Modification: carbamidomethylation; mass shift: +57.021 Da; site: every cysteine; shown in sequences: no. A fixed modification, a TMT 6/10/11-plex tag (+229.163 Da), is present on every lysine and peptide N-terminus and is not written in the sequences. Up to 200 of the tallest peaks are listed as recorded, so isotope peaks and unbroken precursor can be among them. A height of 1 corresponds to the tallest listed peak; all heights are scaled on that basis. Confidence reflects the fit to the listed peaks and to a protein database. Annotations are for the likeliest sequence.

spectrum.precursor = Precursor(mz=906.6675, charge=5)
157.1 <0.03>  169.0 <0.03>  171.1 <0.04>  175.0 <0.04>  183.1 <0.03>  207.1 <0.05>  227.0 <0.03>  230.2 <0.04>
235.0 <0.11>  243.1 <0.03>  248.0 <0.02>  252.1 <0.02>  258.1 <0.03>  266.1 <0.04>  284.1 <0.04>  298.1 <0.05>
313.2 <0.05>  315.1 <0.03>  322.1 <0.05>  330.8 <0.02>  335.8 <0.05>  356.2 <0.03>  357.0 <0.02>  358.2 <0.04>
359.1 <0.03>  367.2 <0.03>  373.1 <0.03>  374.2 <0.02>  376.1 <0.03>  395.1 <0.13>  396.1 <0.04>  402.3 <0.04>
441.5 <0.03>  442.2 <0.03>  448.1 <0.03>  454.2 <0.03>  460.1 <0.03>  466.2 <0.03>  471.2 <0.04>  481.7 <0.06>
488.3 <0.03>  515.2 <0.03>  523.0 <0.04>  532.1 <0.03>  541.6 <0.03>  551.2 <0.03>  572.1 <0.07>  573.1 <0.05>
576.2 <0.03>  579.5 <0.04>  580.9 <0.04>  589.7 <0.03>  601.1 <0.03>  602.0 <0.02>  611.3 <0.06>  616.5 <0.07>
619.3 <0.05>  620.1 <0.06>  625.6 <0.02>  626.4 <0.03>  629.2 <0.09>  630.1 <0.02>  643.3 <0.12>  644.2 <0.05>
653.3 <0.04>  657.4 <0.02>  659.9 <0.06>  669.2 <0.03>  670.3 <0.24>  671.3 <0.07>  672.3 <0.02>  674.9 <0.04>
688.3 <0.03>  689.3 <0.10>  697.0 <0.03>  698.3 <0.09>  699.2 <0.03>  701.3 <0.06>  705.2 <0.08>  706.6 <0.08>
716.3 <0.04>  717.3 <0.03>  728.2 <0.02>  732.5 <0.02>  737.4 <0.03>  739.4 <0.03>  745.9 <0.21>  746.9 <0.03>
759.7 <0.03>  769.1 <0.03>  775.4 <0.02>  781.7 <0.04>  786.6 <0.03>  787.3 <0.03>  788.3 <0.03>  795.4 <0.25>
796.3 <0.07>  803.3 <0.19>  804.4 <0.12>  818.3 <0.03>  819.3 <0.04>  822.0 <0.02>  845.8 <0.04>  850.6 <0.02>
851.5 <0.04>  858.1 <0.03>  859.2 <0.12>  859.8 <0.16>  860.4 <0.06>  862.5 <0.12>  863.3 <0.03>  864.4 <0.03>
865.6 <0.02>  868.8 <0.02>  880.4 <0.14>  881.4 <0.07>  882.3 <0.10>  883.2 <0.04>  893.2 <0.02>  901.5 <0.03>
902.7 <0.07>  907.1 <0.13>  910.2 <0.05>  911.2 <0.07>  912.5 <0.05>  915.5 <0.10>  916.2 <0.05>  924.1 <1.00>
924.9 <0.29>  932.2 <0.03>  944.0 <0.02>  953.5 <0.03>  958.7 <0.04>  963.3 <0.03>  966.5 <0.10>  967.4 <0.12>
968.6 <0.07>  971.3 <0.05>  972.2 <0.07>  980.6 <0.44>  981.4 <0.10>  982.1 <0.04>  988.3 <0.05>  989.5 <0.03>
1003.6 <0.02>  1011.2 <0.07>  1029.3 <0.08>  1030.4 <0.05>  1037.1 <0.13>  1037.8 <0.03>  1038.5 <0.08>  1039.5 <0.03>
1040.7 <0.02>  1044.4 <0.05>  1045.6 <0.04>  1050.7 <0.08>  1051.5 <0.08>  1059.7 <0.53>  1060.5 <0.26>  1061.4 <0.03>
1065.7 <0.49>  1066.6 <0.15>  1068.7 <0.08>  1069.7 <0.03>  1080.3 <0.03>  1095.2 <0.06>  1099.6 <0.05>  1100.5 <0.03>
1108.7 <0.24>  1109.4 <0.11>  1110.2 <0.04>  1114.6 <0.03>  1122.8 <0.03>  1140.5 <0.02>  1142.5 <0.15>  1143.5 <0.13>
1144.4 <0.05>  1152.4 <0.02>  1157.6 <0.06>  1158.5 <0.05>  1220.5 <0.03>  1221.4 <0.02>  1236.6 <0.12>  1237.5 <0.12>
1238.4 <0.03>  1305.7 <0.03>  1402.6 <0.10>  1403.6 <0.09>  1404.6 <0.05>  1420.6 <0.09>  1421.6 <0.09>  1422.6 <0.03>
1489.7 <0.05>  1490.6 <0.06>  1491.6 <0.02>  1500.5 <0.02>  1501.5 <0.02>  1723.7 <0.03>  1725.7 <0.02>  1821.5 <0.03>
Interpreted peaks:
175.0,y(1)
373.1,y(3)
460.1,y(4)
670.3,y(6)
880.4,y(8)
967.4,y(9)
1038.5,y(10)
1236.6,y(12)
1420.6,y(14)
1108.7,y(21)++
358.2,b(1)
471.2,b(2)
643.3,b(4)
803.3,b(5)
1029.3,b(7)
1142.5,b(8)
689.3,b(10)++
1490.6,b(11)
745.9,b(11)++
795.4,b(12)++
859.8,b(13)++
924.1,b(14)++
980.6,b(15)++
1065.7,b(17)++
258.1,y(2)-H2O
1489.7,y(15)-H3PO4
882.3,b(6)-H2O
1037.1,b(16)++ or b(26)+++
1059.7,y(20)++ or y(21)-H3PO4++
644.2,b(4) isotope
671.3,y(6) isotope
804.4,b(5) isotope
881.4,y(8) isotope
883.2,b(6)-H2O isotope
968.6,y(9) isotope
1030.4,b(7) isotope
1039.5,y(10) isotope
1143.5,b(8) isotope
1421.6,y(14) isotope
1491.6,b(11) isotope
ID: QLTACPELPHNVQEILGLAPPAEPHS(+79.97)PSPTASPLPLSPTR - 55% or QLTACPELPHNVQEILGLAPPAEPHSPS(+79.97)PTASPLPLSPTR - 40%
Too few site-determining ions to place the modification firmly.
Neutral mass: 4528.301 Da

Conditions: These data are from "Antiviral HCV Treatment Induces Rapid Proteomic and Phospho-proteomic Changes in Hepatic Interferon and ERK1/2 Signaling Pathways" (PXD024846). Species of origin: Homo sapiens. Lysates reduced, alkylated, methanol/chloroform precipitated, LysC/trypsin digested, TMT10plex labelled, pooled; Fe-NTA phosphopeptide enrichment; nanoLC C18 Orbitrap, SPS-MS3 (HCD) and a second HCD-MS2 ion-trap analysis. Sample details: material: liver biopsy; clinical group: chronic hepatitis C virus infection; treatment: before and after direct-acting antiviral therapy mixed in TMT plex. Source instrument: Orbitrap Fusion. Fragment tolerance: 0.5 m/z.